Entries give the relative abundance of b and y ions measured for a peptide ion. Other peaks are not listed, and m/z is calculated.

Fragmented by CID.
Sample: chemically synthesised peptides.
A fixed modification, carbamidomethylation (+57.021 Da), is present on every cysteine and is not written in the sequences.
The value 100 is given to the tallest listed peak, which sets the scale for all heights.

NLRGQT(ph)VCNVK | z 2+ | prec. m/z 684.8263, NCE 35
228.1343;2 b2
246.1812;8 y2
285.1613;1 b5^2+
310.1653;1 y5^2+
360.2242;13 y3
375.6684;2 b6^2+
384.2354;18 b3
400.6722;2 y6^2+
425.2025;3 b7^2+
441.2568;10 b4
493.2123;2 y8^2+
505.2179;6 b8^2+
520.2548;59 y4
569.3154;21 b5
571.2628;35 y9^2+
611.7736;16 b10^2+
619.3232;100 y5
627.8049;45 y10^2+
750.3294;6 b6
800.3372;5 y6
849.3978;10 b7
985.4172;14 y8
1009.4285;10 b8
1123.4714;13 b9
1141.5183;1 y9
1222.5398;24 b10

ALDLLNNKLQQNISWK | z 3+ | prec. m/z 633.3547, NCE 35
185.1284;4 b2
300.1554;15 b3
324.1792;1 y5^2+
333.1921;4 y2
388.2085;3 y6^2+
413.2395;14 b4
420.2242;19 y3
452.2378;12 y7^2+
498.2979;12 b9^2+
508.7798;12 y8^2+
526.3235;15 b5
533.3082;13 y4
562.3271;13 b10^2+
572.8273;2 y9^2+
626.3564;3 b11^2+
640.3665;2 b6
647.3511;10 y5
683.3779;8 b12^2+
686.8702;52 y11^2+
739.9199;14 b13^2+
743.4122;60 y12^2+
754.4094;6 b7
775.4097;21 y6
783.4359;5 b14^2+
799.9543;33 y13^2+
857.4678;100 y14^2+
876.4756;2 b15^2+
882.5043;9 b8
903.4683;19 y7
914.0098;4 y15^2+
995.5884;5 b9
1016.5524;2 y8
1123.6470;2 b10

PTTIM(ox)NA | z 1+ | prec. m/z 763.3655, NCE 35
300.1554;9 b3
351.1333;73 y3
413.2395;47 b4
464.2173;25 y4
560.2748;100 b5
565.2650;39 y5
666.3127;20 y6
674.3178;95 b6

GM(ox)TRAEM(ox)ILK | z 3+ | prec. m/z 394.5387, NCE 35
130.6021;1 y2^2+
147.1128;2 y1
187.1441;1 y3^2+
205.0641;5 b2
231.6101;2 b4^2+
260.1969;2 y2
306.1118;1 b3
331.6500;2 b6^2+
373.2809;100 y3
405.1677;1 b7^2+
438.7522;8 y7^2+
462.2129;6 b4
489.2761;70 y8^2+
518.2517;5 b9^2+
520.3163;5 y4
533.2501;1 b5
720.3961;2 y6

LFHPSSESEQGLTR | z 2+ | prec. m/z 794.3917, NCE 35
398.2187;28 b3
446.2722;2 y4
574.3307;5 y5
595.7860;11 y11^2+
664.3155;44 y12^2+
703.3734;2 y6
737.8497;4 y13^2+
919.4479;2 y8
1006.4800;5 y9
1014.4527;2 b9
1093.5120;13 y10
1142.5112;1 b10
1190.5648;100 y11
1327.6237;1 y12

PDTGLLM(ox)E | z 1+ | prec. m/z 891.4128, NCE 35
295.0958;8 y2
314.1347;12 b3
371.1561;3 b4
408.1799;22 y3
484.2402;39 b5
521.2640;5 y4
578.2854;8 y5
597.3243;100 b6
679.3331;42 y6
744.3597;67 b7
794.3600;5 y7

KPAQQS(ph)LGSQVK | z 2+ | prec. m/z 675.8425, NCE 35
226.1550;46 b2
246.1812;7 y2
297.1921;2 b3
374.2398;3 y3
425.2507;6 b4
461.2718;12 y4
489.2262;5 b9^2+
518.2933;26 y5
527.7501;5 y9^2+
553.3093;25 b5
563.2686;53 y10^2+
602.7897;9 b11^2+
611.7950;39 y11^2+
631.3774;31 y6
720.3076;2 b6
798.3757;7 y7
833.3917;8 b7
890.4131;7 b8
977.4452;4 b9
1054.4929;5 y9
1105.5038;5 b10
1125.5300;100 y10
1204.5721;16 b11
1222.5828;6 y11

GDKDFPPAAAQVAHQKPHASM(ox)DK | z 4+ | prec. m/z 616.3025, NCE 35
235.4393;2 y6^3+
282.1266;2 b5^2+
284.1258;1 y5^2+
301.1506;2 b3
330.6530;2 b6^2+
379.1794;2 b7^2+
398.8610;3 y10^3+
401.1816;6 y7^2+
409.1751;2 y3
414.6980;4 b8^2+
416.1776;6 b4
422.5400;3 y11^3+
450.2165;4 b9^2+
455.5628;5 y12^3+
465.2291;3 y8^2+
469.2335;2 b14^3+
485.7351;7 b10^2+
496.2072;3 y4
498.2490;3 y13^3+
511.9197;2 b15^3+
521.9280;6 y14^3+
529.2584;6 y9^2+
545.6071;20 y15^3+
549.7643;8 b11^2+
554.6180;5 b16^3+
563.2460;32 b5
567.2443;15 y5
569.2861;8 y16^3+
586.9689;7 b17^3+
597.7878;59 y10^2+
599.2986;23 b12^2+
601.6371;18 y17^3+
633.3064;9 y11^2+
633.9880;100 y18^3+
656.3342;3 b19^3+
660.2988;4 b6
682.8406;26 y12^2+
685.3449;2 b20^3+
703.3466;5 b14^2+
704.3032;2 y6
721.3531;19 y20^3+
734.3568;3 b21^3+
746.8699;8 y13^2+
757.3515;3 b7
764.0514;4 y21^3+
767.3759;5 b15^2+
772.6990;10 b22^3+
782.3884;5 y14^2+
801.3560;11 y7
802.3937;7 y22^3+
817.9070;7 y15^2+
828.3887;2 b8
831.4233;7 b16^2+
853.4256;4 y16^2+
879.9497;1 b17^2+
899.4258;2 b9
901.9520;25 y17^2+
929.4509;2 y8
950.4783;5 y18^2+
970.4629;1 b10
1057.5095;1 y9